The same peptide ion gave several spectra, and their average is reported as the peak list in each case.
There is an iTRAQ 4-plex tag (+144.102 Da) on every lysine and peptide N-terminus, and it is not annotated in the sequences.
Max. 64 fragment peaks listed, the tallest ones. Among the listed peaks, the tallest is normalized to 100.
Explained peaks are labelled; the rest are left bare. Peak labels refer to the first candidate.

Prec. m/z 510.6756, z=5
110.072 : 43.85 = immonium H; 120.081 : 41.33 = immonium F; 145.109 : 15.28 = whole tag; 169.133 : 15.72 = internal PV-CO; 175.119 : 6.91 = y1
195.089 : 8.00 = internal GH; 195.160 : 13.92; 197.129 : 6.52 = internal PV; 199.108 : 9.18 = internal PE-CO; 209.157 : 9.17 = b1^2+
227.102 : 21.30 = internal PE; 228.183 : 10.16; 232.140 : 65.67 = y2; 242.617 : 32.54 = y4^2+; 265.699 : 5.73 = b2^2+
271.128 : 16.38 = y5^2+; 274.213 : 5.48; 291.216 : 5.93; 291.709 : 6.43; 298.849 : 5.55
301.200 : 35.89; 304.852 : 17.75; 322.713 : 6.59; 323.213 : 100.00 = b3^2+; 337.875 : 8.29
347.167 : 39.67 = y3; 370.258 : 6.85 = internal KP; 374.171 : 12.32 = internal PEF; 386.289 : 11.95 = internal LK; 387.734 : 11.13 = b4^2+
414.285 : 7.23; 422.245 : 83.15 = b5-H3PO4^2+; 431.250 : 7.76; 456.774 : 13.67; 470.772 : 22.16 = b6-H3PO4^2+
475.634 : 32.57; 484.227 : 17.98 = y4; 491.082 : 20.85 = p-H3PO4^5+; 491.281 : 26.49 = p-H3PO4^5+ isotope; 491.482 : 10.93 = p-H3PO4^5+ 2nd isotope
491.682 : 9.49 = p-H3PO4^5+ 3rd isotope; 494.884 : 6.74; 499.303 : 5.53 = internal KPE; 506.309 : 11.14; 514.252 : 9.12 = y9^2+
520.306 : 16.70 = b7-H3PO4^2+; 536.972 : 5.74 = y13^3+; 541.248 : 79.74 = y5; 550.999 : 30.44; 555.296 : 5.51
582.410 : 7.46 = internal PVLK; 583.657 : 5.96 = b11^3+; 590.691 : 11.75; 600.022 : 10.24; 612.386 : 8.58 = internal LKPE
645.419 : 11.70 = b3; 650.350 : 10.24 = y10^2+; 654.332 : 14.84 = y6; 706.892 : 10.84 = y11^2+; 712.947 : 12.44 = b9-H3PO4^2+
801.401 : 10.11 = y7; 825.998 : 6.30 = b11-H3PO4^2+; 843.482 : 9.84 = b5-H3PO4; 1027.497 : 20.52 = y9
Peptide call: KLDES[Phospho]PVLKPEFIGHDGR - 99%
Formula: C103[13C]9H182N28[15N]3O34P
Matched intensity: 78%
Cleavages seen: 15 of 17
Protein match: Histone-lysine N-methyltransferase SETD2 (Setd2, E9Q5F9)
Position in protein: 629-646
Residues the ladder does not order: P6-V7, P10-E11

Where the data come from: Species: Mus musculus. Fragment ions were generated by HCD.